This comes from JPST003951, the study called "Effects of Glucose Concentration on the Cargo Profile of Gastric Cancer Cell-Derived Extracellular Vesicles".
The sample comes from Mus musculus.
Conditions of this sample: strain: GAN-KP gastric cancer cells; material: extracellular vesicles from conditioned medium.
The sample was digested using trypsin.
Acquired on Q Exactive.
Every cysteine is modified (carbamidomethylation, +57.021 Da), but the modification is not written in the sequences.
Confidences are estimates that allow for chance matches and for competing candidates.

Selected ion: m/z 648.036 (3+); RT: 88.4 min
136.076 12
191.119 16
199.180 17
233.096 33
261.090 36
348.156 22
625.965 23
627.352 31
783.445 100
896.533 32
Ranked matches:
* MELLIAFEVIGVTLHTR (90%)
Modifications: none
Chemical formula: C89H148N22O24S
Calculated mass: 1941.0758 Da
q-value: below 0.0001
Source protein: Integrin alpha-3 (Itga3, Q62470)
Protein positions: 716-732
Fragment assignments:
a2: 233.096
b2: 261.090
internal AFE: 348.156
y5: 627.352
y7: 783.445
y8: 896.533